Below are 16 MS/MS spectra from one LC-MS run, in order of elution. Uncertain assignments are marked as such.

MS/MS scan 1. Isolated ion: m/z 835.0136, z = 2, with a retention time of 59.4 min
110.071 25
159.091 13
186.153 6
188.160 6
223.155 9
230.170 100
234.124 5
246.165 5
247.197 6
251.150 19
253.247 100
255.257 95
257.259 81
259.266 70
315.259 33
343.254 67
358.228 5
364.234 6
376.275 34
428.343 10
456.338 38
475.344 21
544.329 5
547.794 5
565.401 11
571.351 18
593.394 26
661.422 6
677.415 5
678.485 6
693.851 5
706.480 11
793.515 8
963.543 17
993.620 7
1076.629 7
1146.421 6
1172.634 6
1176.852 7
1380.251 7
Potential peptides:
* [+229.1629]-LLHLSAQW[+15.9949]VK[+229.1629], likely
Explained peaks:
- 110.071: Imm-H
- 159.091: Imm-W
- 230.170: intact tag
- 315.259: a1
- 343.254: b1
- 364.234: internal LHL
- 376.275: y1
- 428.343: a2
- 456.338: b2
- 475.344: y2
- 565.401: a3
- 593.394: b3
- 677.415: y3
- 678.485: a4
- 706.480: b4
- 793.515: b5
- 963.543: y6
- 1076.629: y7

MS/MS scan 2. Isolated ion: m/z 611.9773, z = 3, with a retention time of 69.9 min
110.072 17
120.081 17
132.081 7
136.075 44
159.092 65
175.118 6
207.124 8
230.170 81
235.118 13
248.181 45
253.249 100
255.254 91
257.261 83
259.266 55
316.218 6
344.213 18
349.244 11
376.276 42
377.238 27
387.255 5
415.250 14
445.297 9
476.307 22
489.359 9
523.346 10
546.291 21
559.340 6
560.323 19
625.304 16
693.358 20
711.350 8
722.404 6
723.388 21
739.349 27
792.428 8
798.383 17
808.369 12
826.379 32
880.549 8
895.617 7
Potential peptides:
* [+229.1629]-FVC[+45.9877]NSWVYN[-17.0265]SK[+229.1629], possible
Explained peaks:
- 120.081: Imm-F
- 136.075: Imm-Y
- 159.092: Imm-W
- 230.170: intact tag
- 349.244: a1
- 376.276: y1
- 377.238: b1
- 445.297: y2-H2O
- 476.307: b2
- 560.323: y3
- 625.304: b3
- 711.350: a4
- 723.388: y4
- 739.349: b4
- 798.383: a5
- 808.369: b5-H2O
- 826.379: b5

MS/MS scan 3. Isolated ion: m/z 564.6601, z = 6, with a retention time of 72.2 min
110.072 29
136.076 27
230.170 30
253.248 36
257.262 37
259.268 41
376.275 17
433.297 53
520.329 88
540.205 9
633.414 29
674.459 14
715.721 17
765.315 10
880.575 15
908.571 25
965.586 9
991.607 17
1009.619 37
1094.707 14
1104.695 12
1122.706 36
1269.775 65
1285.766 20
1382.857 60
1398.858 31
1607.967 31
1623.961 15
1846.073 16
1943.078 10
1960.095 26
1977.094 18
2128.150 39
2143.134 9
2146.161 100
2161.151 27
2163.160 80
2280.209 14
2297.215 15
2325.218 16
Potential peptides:
* [+229.1629]-SK[+229.1629]PRTLFLPQC[+45.9877]TDADFILVVLSGK[+229.1629] picked at isotope +1, probable
Protein's organism: Pisum sativum
Explained peaks:
- 230.170: intact tag
- 376.275: y1
- 433.297: y2
- 520.329: y3
- 633.414: y4
- 674.459: b2
- 2297.215: a16
- 2325.218: b16

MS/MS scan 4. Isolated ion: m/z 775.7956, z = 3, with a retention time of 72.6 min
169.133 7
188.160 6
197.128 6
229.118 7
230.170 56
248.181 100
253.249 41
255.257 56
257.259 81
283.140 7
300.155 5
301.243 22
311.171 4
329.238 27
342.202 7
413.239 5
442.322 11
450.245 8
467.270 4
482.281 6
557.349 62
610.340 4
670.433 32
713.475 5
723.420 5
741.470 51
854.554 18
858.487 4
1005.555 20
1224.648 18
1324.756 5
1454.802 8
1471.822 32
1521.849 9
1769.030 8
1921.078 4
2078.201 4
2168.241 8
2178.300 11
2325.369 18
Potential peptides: no reliable match

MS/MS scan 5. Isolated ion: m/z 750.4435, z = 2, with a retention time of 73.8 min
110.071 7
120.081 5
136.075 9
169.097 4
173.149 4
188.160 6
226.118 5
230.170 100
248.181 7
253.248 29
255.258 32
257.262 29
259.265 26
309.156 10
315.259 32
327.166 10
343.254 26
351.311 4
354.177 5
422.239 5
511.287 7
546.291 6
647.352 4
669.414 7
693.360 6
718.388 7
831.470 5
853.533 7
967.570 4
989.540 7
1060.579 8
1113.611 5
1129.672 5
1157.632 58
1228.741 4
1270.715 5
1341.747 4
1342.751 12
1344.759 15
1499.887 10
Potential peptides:
* [+229.1629]-LPAGTIAYLVN[-17.0265]R, likely
Explained peaks:
- 136.075: Imm-Y
- 226.118: internal PAG
- 230.170: intact tag
- 315.259: a1
- 327.166: internal PAGT
- 343.254: b1
- 354.177: y3-NH3
- 511.287: internal PAGTIA
- 647.352: y5
- 669.414: b5
- 718.388: y6
- 831.470: y7
- 853.533: b7
- 989.540: y9
- 1060.579: y10
- 1129.672: b9
- 1157.632: y11
- 1228.741: b10

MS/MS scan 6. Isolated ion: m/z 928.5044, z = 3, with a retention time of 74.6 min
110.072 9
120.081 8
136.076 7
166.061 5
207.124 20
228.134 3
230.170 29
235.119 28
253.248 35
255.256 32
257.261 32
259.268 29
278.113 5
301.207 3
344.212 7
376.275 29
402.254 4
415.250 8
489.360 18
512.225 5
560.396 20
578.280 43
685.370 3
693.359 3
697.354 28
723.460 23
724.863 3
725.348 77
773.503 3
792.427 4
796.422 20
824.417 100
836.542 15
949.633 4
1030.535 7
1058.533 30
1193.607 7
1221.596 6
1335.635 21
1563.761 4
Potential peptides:
* [+229.1629]-NAM[+31.9898]FVPHYNLNANSIIYALK[+229.1629], probable
Mods: a TMT 6/10/11-plex tag on the N-terminus, dioxidation on M3 and a TMT 6/10/11-plex tag on K20
Explained peaks:
- 110.072: Imm-H
- 120.081: Imm-F
- 136.076: Imm-Y
- 207.124: internal PH-CO
- 228.134: internal NL
- 230.170: intact tag
- 235.119: internal PH
- 278.113: internal YN
- 344.212: b1
- 376.275: y1
- 415.250: b2
- 489.360: y2
- 512.225: internal PHYN
- 560.396: y3
- 578.280: b3
- 697.354: a4
- 723.460: y4
- 724.863: b10++
- 725.348: b4
- 796.422: a5
- 824.417: b5
- 836.542: y5
- 949.633: y6
- 1030.535: a7
- 1058.533: b7
- 1221.596: b8
- 1335.635: b9

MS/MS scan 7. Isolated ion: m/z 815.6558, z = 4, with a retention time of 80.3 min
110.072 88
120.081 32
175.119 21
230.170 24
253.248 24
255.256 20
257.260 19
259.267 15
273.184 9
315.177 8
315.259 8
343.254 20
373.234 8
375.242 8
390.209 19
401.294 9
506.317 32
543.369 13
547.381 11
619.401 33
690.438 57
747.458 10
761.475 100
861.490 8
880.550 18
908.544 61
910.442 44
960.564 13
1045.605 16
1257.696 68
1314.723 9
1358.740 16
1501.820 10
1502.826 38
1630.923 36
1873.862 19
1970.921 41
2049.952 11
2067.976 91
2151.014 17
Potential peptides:
* [+229.1629]-LYIAAFHM[+15.9949]PPSSGSAPVNLEPFFESAGR and a sodium ion in place of a proton (+21.982 Da), position not fixed by the fragments, unlikely
Explained peaks:
- 110.072: Imm-H
- 120.081: Imm-F
- 175.119: y1
- 230.170: intact tag
- 315.259: a1
- 343.254: b1
- 390.209: y4
- 506.317: b2
- 619.401: b3
- 690.438: b4
- 761.475: b5
- 880.550: a6
- 908.544: b6
- 910.442: y8
- 1045.605: b7
- 1873.862: y18
- 1970.921: y19
- 2049.952: y20-H2O
- 2067.976: y20
- 2151.014: y21-CH4SO

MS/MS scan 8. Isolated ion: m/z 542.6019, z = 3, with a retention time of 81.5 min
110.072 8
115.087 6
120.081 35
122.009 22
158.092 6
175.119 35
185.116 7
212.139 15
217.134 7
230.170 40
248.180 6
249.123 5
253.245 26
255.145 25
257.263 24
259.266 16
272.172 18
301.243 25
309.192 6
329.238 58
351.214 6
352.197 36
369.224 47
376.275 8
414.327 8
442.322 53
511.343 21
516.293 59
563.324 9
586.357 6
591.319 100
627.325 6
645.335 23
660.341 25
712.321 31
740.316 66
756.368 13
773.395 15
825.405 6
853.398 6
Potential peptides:
* [+229.1629]-VIC[+45.9877]C[+45.9877]LQEFPPR, probable
Explained peaks:
- 120.081: Imm-F
- 158.092: y1-NH3
- 175.119: y1
- 185.116: y3++
- 230.170: intact tag
- 255.145: y2-NH3
- 272.172: y2
- 301.243: a1
- 329.238: b1
- 351.214: y3-H2O
- 352.197: y3-NH3
- 369.224: y3
- 414.327: a2
- 442.322: b2
- 516.293: y4
- 563.324: a3
- 591.319: b3
- 627.325: y5-H2O
- 645.335: y5
- 712.321: a4
- 740.316: b4
- 756.368: y6-NH3
- 773.395: y6
- 825.405: a5
- 853.398: b5

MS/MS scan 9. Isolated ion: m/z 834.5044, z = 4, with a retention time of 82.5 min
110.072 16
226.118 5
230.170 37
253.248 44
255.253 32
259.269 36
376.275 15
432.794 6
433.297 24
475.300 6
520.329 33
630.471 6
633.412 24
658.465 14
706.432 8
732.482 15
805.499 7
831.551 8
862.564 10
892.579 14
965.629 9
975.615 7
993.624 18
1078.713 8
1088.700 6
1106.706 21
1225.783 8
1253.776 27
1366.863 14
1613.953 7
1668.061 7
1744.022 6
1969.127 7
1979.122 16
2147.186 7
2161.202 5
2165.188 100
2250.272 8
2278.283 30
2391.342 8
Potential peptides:
* [+229.1629]-AK[+229.1629]PHTIFLPQHIDADLILVVLSGK[+229.1629] with a sodium ion in place of a proton (+21.982 Da); the site is not settled, probable
Explained peaks:
- 110.072: Imm-H
- 226.118: internal PQ
- 230.170: intact tag
- 376.275: y1
- 433.297: y2
- 520.329: y3
- 630.471: a2
- 633.412: y4
- 658.465: b2
- 732.482: y5
- 831.551: y6
- 892.579: b4
- 965.629: a5
- 975.615: b5-H2O
- 993.624: b5
- 1078.713: a6
- 1088.700: b6-H2O
- 1106.706: b6
- 1225.783: a7
- 1253.776: b7
- 1366.863: b8
- 1744.022: y14
- 1969.127: y16
- 2147.186: b15-H2O
- 2165.188: b15
- 2250.272: a16
- 2278.283: b16
- 2391.342: b17

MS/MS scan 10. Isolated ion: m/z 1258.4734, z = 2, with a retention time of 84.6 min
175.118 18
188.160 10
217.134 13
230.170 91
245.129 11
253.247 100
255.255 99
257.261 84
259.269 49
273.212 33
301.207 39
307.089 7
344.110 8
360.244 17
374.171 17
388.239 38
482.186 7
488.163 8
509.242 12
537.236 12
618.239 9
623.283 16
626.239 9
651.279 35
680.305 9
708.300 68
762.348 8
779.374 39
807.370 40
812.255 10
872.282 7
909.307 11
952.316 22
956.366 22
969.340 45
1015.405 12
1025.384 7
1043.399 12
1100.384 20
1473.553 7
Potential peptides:
* [+229.1629]-ASC[+45.9877]NGVC[+45.9877]SPFEMPPC[+45.9877]GSSAC[+45.9877]R, probable
Explained peaks:
- 175.118: y1
- 217.134: internal PF-CO
- 230.170: intact tag
- 245.129: internal PF
- 273.212: a1
- 301.207: b1
- 307.089: y2-NH3
- 344.110: internal PPC[+45.9877]
- 360.244: a2
- 374.171: internal PFE
- 388.239: b2
- 482.186: y4
- 488.163: internal PPC[+45.9877]GS
- 509.242: a3
- 537.236: b3
- 623.283: a4
- 626.239: y6
- 651.279: b4
- 680.305: a5
- 708.300: b5
- 779.374: a6
- 807.370: b6
- 872.282: y8
- 952.316: y9-NH3
- 956.366: b7
- 969.340: y9
- 1015.405: a8
- 1025.384: b8-H2O
- 1043.399: b8
- 1100.384: y10
- 1473.553: y13

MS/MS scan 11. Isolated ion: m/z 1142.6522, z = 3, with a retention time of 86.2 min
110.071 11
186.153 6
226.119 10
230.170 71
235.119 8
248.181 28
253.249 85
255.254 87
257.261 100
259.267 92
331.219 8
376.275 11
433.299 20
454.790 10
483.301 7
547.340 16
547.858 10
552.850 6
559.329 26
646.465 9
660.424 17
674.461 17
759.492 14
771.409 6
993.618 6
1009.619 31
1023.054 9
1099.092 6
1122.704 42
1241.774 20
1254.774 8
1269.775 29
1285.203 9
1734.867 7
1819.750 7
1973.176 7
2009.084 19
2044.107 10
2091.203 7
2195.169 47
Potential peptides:
* [+229.1629]-SK[+229.1629]PHTLFLPQYTDADFILVVLNGK[+229.1629] with a sodium ion in place of a proton (+21.982 Da) (unlocalised), probable
Protein's organism: Pisum sativum
Explained peaks:
- 110.071: Imm-H
- 230.170: intact tag
- 376.275: y1
- 433.299: y2
- 454.790: b4++
- 547.340: y3
- 552.850: b6-H2O++
- 646.465: a2
- 660.424: y4
- 674.461: b2
- 759.492: y5
- 1009.619: b5
- 1122.704: b6
- 1241.774: a7
- 1269.775: b7
- 2009.084: b13
- 2044.107: y16
- 2195.169: b15

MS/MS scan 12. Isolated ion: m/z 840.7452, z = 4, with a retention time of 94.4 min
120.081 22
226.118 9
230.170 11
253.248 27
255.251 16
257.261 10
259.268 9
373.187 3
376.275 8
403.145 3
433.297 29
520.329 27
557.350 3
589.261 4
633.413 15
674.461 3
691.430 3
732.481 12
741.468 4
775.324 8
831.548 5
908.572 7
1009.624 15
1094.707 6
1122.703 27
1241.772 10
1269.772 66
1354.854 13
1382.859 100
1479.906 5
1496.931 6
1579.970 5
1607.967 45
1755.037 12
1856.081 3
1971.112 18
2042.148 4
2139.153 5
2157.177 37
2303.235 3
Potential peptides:
* [+229.1629]-SK[+229.1629]PHTLFLPQ[-17.0265]YTDADFILVVLSGK[+229.1629], unlikely
* [+229.1629]-SK[+229.1629]PHTIFLPQ[-17.0265]YTDADFILVVLSGK[+229.1629], unlikely
The I/L forms fit the peaks equally well.
Explained peaks (best match):
- 120.081: Imm-F
- 230.170: intact tag
- 376.275: y1
- 403.145: internal TDAD
- 433.297: y2
- 520.329: y3
- 633.413: y4
- 674.461: b2
- 732.481: y5
- 831.548: y6
- 908.572: b4
- 1009.624: b5
- 1094.707: a6
- 1122.703: b6
- 1241.772: a7
- 1269.772: b7
- 1354.854: a8
- 1382.859: b8
- 1479.906: b9

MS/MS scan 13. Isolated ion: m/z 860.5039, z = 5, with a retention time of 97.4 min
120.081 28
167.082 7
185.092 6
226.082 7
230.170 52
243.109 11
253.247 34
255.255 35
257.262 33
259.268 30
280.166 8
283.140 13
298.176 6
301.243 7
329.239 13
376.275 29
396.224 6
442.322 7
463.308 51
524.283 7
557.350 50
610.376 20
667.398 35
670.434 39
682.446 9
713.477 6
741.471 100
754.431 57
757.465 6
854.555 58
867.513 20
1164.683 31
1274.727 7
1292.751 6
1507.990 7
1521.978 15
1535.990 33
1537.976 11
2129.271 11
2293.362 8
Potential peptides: unassigned

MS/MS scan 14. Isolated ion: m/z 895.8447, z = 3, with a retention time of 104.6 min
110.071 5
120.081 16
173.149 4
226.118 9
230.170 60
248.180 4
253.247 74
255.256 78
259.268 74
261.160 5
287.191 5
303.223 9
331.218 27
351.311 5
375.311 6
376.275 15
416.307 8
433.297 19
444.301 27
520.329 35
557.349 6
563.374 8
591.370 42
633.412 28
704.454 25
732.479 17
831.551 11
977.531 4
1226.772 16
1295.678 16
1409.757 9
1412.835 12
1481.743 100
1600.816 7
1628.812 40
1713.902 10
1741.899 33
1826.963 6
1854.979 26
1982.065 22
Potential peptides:
* [+229.1629]-TLFLPQC[+45.9877]TDADFILVVLSGK[+229.1629] picked at isotope +1, probable
Protein's organism: Pisum sativum
Explained peaks:
- 120.081: Imm-F
- 230.170: intact tag
- 303.223: a1
- 331.218: b1
- 376.275: y1
- 416.307: a2
- 433.297: y2
- 444.301: b2
- 520.329: y3
- 563.374: a3
- 591.370: b3
- 633.412: y4
- 704.454: b4
- 732.479: y5
- 831.551: y6

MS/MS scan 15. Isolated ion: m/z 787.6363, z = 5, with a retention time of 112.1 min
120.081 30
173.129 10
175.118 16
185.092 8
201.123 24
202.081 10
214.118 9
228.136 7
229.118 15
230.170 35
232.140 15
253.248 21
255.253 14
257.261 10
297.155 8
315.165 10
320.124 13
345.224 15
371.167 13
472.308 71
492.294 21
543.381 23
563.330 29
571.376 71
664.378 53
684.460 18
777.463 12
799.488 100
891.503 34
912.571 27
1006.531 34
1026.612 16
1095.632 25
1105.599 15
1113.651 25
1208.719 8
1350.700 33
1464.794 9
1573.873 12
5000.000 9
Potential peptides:
* K[+229.1629]NVLDINSLTTVGGVIGQGFDILGSTVDNLTAFLGR, confident
Mods: a TMT 6/10/11-plex tag on K1
Explained peaks:
- 120.081: Imm-F
- 173.129: internal SL-CO
- 175.118: y1
- 201.123: internal SL
- 202.081: internal NS
- 214.118: internal NV
- 228.136: internal IN
- 229.118: internal LD
- 230.170: intact tag
- 232.140: y2
- 297.155: internal INS-H2O
- 315.165: internal INS
- 320.124: internal GFD
- 345.224: y3
- 472.308: b2
- 492.294: y4
- 543.381: a3
- 563.330: y5
- 571.376: b3
- 664.378: y6
- 684.460: b4
- 777.463: y7
- 799.488: b5
- 891.503: y8
- 912.571: b6
- 1006.531: y9
- 1026.612: b7
- 1095.632: b8-H2O
- 1105.599: y10
- 1113.651: b8
- 1208.719: b9-H2O
- 1350.700: y13

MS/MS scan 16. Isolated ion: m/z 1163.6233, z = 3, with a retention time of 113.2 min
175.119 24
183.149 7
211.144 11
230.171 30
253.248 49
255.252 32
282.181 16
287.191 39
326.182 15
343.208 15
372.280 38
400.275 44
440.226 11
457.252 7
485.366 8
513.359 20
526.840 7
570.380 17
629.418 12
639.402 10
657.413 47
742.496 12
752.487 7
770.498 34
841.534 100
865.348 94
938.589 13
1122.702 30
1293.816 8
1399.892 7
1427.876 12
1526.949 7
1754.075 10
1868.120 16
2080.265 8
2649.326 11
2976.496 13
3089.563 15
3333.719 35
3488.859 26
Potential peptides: no peptide assigned

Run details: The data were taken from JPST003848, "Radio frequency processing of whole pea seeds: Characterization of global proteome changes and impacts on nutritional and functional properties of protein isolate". This one is from Lathyrus oleraceus subsp. oleraceus. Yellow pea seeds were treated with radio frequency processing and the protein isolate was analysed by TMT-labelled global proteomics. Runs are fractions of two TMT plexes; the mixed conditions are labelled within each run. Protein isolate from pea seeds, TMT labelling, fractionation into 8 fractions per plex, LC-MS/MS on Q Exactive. The sample: material: seed protein isolate. The enzyme used for digestion was trypsin. These spectra were measured on Q Exactive.